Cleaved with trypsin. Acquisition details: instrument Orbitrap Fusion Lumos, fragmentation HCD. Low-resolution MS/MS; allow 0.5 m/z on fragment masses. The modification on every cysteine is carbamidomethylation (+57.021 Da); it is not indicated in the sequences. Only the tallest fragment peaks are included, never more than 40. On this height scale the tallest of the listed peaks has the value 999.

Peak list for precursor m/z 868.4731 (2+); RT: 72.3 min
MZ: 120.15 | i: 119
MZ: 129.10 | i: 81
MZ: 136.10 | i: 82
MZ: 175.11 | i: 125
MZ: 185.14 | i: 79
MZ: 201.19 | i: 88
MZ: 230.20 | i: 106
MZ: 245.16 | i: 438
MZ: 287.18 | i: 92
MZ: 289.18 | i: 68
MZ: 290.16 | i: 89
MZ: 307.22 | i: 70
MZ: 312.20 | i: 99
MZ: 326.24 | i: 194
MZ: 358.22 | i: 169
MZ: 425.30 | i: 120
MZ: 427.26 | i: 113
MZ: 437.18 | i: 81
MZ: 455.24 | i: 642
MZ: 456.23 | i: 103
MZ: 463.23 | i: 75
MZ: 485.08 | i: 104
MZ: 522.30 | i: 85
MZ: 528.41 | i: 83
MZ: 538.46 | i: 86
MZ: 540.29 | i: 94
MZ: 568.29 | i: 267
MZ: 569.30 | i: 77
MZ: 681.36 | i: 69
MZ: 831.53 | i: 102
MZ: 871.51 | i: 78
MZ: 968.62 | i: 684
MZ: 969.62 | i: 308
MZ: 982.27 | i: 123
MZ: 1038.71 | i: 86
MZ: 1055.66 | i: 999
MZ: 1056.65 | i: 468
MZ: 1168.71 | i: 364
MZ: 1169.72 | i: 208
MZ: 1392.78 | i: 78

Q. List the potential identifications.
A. (-17.03)-QVDELISPSFVILHR 99%

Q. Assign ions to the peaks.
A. [(1055.66, "y_9"), (968.62, "y_8"), (455.24, "b_4"), (1056.65, "y_9 isotope"), (1168.71, "y_10"), (969.62, "y_8 isotope"), (568.29, "b_5"), (1169.72, "y_10 isotope"), (326.24, "b_3"), (175.11, "y_1"), (425.30, "y_3"), (120.15, "imm. F"), (427.26, "a_4"), (485.08, "y_8 2+"), (456.23, "b_4 isotope"), (312.20, "y_2"), (540.29, "a_5"), (538.46, "y_4"), (528.41, "y_9 2+"), (437.18, "b_4-H2O"), (871.51, "y_7"), (1392.78, "y_12-H2O"), (569.30, "b_5 isotope"), (681.36, "b_6")]

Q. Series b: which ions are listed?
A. b3, b4, b5 and b6.

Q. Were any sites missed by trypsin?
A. None.

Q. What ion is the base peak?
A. The peak at m/z 1055.66 comes from y_9, that is, the last 9 residues (SPSFVILHR), charge 1+.